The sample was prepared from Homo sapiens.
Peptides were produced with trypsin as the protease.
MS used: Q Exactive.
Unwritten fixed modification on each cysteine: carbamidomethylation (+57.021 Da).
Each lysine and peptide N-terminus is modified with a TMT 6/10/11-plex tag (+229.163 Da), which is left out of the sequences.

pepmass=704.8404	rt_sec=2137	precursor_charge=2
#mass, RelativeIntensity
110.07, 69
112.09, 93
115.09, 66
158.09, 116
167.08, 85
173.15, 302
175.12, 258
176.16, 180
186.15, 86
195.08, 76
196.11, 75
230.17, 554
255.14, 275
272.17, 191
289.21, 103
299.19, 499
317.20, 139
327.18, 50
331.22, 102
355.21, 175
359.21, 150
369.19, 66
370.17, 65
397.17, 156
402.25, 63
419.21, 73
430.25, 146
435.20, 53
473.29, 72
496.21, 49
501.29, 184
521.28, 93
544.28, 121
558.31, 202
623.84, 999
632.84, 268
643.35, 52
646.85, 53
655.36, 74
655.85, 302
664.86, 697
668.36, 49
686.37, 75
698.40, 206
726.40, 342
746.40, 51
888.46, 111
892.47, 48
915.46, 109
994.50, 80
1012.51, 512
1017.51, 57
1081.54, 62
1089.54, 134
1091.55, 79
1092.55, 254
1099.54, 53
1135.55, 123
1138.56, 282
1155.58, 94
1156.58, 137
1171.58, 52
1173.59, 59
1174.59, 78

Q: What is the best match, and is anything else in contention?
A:
- S[+79.9663]PGSQVASNPR [confident, 99%]

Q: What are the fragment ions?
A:
  175.12 y1
  272.17 y2
  544.28 y5
  643.35 y6
  915.46 y9
  1012.51 y10
  397.17 b1
  158.09 y1-NH3
  255.14 y2-NH3
  369.19 y3-NH3
  994.50 y10-H2O
  668.36 b5-H3PO4
  655.85 parent-H3PO4^2
  370.17 int PGSQ
  112.09 R-NH3 immonium
  230.17 whole tag